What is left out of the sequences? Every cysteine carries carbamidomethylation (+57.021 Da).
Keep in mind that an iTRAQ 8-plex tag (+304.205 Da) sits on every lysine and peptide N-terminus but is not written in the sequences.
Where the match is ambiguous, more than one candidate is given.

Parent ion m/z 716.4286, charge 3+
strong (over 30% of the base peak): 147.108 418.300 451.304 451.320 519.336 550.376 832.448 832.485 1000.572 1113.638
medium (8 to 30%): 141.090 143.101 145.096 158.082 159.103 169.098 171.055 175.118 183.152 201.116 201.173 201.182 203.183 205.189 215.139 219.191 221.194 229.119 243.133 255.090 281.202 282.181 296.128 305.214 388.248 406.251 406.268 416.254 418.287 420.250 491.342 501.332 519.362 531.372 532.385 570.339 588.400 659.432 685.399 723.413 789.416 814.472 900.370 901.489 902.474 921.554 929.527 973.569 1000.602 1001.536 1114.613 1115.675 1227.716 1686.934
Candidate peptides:
  TLPSEPALLEELVK (near certain, 99%)
Modifications: only the fixed ones; Chemical formula: C84[13C]14H167N21[15N]2O29; Theoretical neutral mass: 2146.2710 Da; Explained intensity: 37%; Source protein: WD repeat domain 36 (Wdr36, Q3TAQ9); Location: 855-868; Stretches of unproven order: P3-E5, E10-L12
Peaks accounted for:
451.32 → y1+
550.38 → y2+
921.55 → y5+
406.27 → b1+
519.34 → b2+
832.49 → b5+
929.53 → b6+
1000.57 → b7+
1113.64 → b8+
388.25 → y4-NH3++
501.33 → b2-H2O+
814.47 → b5-H2O+
491.34 → a2+
588.40 → a3+
282.18 → int PAL
305.21 → tag ion

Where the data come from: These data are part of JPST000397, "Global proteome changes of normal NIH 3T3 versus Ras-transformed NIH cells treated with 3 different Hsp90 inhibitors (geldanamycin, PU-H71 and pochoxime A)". The sample originates from Mus musculus. The digest was prepared with trypsin. Instrument of acquisition: TripleTOF 5600.